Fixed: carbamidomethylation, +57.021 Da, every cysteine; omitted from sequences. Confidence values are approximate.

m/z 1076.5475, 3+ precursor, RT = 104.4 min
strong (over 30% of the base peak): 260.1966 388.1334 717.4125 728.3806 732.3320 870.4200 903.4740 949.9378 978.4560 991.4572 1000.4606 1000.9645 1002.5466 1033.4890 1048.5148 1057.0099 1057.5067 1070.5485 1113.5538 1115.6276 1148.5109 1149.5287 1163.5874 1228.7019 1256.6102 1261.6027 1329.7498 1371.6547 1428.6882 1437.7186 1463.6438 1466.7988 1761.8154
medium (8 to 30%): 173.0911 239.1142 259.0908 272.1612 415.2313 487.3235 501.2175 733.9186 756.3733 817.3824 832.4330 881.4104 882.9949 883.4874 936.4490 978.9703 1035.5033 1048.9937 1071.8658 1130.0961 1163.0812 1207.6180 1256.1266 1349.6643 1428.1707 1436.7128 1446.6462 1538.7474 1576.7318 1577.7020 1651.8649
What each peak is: 260.20 (y2 +LK) | 487.32 (y4 +NL) | 717.41 (y6 +TE) | 832.43 (y7 +D) | 903.47 (y8 +A) | 1002.55 (y9 +V) | 1115.63 (y10 +I) | 1228.70 (y11 +L) | 1329.75 (y12 +T) | 1466.80 (y13 +H) | 733.92 (y13²⁺) | 882.99 (y16²⁺ +LGQ) | 173.09 (b2 +TA) | 272.16 (b3 +V) | 756.37 (b7) | 870.42 (b8 +N) | 1033.49 (b9 +Y) | 1148.51 (b10 +D) | 1261.60 (b11 +I) | 1463.64 (b13 +SD) | 732.33 (b13²⁺) | 1576.73 (b14 +L) | 817.38 (b15²⁺ +G) | 1761.82 (b16 +Q) | 881.41 (b16²⁺) | 949.94 (b17²⁺ +H) | 1000.46 (b18²⁺ +T) | 1057.01 (b19²⁺ +L) | 1113.55 (b20²⁺ +I) | 1163.08 (b21²⁺ +V) | 1256.13 (b23²⁺ +AD) | 1428.17 (b26²⁺ +TEN) | 1446.65 (b13-NH3) | 991.46 (b18-H2O²⁺) | 1048.51 (b19-NH3²⁺) | 728.38 (a7) | 1070.55 (precursor-H2O³⁺) | 239.11 (int(HT)) | 1000.96 (b18²⁺ 13C) | 1057.51 (b19²⁺ 13C) | 1163.59 (b21²⁺ 13C)
Match: TAVID[-18.0106]HHNYDISDLGQHTLIVADTENLLK
Posterior probability: 85%
Next best: none found
PTMs: dehydration on D5
Molecular formula: C142H223N39O47
Theoretical neutral mass: 3226.6259 Da
Intensity explained: 74%
Cleavages seen: 21 of 28
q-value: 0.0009
Protein match: Dolichyl-diphosphooligosaccharide--protein glycosyltransferase 48 kDa subunit (DDOST, P39656)
Location: 154-182
Organism: Homo sapiens

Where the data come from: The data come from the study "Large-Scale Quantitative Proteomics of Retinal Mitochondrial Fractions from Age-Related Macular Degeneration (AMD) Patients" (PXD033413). The sample comes from Homo sapiens. Sample details: material: retinal pigment epithelium, organelle-enriched fraction; clinical group: early AMD (Minnesota Grading System stage 2). Enzyme: trypsin. Measured on Orbitrap Fusion Lumos.